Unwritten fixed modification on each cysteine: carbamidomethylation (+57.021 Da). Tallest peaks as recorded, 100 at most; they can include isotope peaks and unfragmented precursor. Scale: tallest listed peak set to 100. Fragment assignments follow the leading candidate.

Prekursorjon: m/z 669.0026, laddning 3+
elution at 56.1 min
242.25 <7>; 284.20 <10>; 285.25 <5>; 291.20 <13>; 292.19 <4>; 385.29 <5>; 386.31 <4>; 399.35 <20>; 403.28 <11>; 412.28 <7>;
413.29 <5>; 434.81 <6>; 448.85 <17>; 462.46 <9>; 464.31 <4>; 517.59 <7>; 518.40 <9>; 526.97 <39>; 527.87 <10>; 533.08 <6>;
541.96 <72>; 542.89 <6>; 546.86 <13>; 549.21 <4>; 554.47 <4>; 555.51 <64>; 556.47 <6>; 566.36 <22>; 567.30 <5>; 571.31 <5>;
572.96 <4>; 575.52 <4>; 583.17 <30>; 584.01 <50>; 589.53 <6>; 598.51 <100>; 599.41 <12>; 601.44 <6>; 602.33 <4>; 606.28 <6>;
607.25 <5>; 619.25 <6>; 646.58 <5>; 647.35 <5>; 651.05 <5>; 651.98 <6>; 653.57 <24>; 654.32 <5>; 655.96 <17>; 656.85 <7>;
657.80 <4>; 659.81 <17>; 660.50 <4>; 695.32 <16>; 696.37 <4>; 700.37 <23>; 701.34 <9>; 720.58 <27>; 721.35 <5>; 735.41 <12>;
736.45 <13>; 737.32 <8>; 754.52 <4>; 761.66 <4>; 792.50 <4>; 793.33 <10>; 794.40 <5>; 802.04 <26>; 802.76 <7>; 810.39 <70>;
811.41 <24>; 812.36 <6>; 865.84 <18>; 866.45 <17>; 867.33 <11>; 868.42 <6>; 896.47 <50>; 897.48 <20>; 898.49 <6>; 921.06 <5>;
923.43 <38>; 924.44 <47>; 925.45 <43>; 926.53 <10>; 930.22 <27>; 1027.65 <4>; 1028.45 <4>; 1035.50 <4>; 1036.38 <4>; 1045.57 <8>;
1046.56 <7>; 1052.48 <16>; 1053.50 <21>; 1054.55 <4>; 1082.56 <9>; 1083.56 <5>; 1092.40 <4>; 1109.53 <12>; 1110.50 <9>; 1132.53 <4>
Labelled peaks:
403.28: y3
566.36: y4
695.32: y5
810.39: y6
923.43: y7
462.46: y7++
1109.53: y8
555.51: y8++
653.57: y10++
571.31: b5
700.37: b6
399.35: b7++
896.47: b8
448.85: b8++
1082.56: b9
541.96: b9++
598.51: b10++
655.96: b11++
720.58: b12++
865.84: b14++
930.22: b15++
242.25: a2
802.04: b13++ or y13-H2O++
567.30: y4 iso1
696.37: y5 iso1
701.34: b6 iso1
811.41: y6 iso1
897.48: b8 iso1
1083.56: b9 iso1
1110.50: y8 iso1
Call: LRDDAEPVWLDEYQQK (99%)
Precursor error: +13.5 ppm
Explained intensity: 53%
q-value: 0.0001
Residues whose order the peaks leave open: L1-A5

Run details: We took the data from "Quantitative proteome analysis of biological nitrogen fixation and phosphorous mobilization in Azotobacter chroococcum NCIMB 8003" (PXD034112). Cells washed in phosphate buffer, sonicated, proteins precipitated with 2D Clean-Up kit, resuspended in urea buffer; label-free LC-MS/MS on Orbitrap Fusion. Sample details: organism: Azotobacter chroococcum; strain: NCIMB 8003; material: cells. Protease for the digest: trypsin. MS/MS on Orbitrap Fusion, fragmentation by CID. The fragment scans are low resolution (about ±0.5 m/z).